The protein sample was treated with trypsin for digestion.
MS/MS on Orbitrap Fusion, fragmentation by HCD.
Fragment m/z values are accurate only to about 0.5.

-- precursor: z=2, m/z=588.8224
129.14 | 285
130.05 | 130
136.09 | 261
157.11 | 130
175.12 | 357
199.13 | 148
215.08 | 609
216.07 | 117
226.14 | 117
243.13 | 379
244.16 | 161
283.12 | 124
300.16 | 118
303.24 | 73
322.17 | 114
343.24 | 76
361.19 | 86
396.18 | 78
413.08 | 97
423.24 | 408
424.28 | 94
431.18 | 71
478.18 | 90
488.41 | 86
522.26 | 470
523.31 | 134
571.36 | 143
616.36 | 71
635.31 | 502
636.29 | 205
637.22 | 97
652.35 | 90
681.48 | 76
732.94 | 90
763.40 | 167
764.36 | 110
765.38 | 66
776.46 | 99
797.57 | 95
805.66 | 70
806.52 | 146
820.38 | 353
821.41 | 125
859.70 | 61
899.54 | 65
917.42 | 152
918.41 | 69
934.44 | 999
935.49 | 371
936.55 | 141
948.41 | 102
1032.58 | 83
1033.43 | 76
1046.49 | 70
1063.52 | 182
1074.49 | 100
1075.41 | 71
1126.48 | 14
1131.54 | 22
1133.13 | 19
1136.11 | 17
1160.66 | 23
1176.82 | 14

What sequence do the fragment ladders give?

Precursor m/z = 588.8224, charge = 2+, neutral mass = 1175.630 Da.

y ions in order from the C-terminus, measured from water plus a proton (19.018):
y1 175.12: +156.10 = R
y2 322.17: +147.05 = F
y3 423.24: +101.07 = T
y4 522.26: +99.02 = V
y5 635.31: +113.05 = L/I
y6 763.40: +128.09 = K/Q
y7 820.38: +56.98 = G
y8 934.44: +114.06 = N
y9 1063.52: +129.08 = E
Last y ion to whole peptide (MH+): 113.12 = L/I

Matched to LENGQLVTFR, 1175.630 Da calc. The masses do not tell L from I or K from Q, so that choice is not read from the ladders.

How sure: 99%
Peak labels:
y1	175.12
y2	322.17
y3	423.24
y4	522.26
y5	635.31
y6	763.40
y7	820.38
y8	934.44
y9	1063.52
b2	243.13
y1-H2O	157.11
y8-NH3	917.42
y9-NH3	1046.49
b4-H2O	396.18
a2	215.08
y3 isotope	424.28
y4 isotope	523.31
y5 isotope	636.29
y7 isotope	821.41
y8-NH3 isotope	918.41
y8 isotope	935.49